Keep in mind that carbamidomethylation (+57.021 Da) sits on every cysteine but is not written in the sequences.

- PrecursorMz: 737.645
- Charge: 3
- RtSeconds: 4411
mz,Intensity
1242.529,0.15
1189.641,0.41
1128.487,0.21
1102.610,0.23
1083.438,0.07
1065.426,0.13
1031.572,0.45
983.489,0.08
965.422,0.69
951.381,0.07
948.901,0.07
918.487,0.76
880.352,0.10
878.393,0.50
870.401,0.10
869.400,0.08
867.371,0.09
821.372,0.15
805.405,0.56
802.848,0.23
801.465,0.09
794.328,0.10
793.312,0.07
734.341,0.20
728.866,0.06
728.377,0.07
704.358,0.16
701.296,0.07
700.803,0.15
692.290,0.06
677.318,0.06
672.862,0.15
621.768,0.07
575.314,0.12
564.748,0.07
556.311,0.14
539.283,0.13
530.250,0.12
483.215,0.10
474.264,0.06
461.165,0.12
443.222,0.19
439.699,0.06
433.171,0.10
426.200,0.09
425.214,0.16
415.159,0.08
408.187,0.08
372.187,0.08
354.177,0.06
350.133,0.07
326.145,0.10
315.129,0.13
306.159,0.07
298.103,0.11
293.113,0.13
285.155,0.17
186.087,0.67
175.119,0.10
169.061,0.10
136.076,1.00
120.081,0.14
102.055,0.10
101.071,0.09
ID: QGEYEGFSANYSGSGFSHMR
Assignment confidence: confident, 99%
Close rivals: -
Mods: none
Elemental formula: C95H131N27O33S
Calculated mass: 2209.9123 Da
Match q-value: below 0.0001
Observed mass: 2209.913 Da
Peak identities:
Y immonium 136.076
y9 965.422
b2 186.087
y8 878.393
y15 2+ 802.848
y10 1128.487
y6 734.341
y3 443.222
y13 2+ 700.803
y7 821.372
y11 1242.529
F immonium 120.081
b10-H2O 1065.426
b3 315.129
EY internal 293.113
y4 530.250
b4-NH3 461.165
b3-NH3 298.103
y9 2+ 483.215
b2-NH3 169.061
y15-NH3 2+ 794.328
b8-H2O 880.352
E immonium 102.055
y1 175.119
y16 2+ 867.371
a1 101.071
b10 1083.438
y17 2+ 948.901
y11 2+ 621.768
y10 2+ 564.748
b7-H2O 793.312
b9-H2O 951.381
y2 306.159
GEY internal 350.133
y8 2+ 439.699
y5 677.318
y13-NH3 2+ 692.290
Likely interfering peptide: ANVSAIITETGAAGAK (2+), giving b3 285.155, b4 372.187, y6 474.264, b6 556.311, y7 575.314, y8 704.358, y9 805.405, y10 918.487, y11 1031.572, y12 1102.610, y13 1189.641

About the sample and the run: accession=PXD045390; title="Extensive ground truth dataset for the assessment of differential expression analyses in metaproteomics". Protease: trypsin. These are HCD spectra acquired on Orbitrap Exploris 480.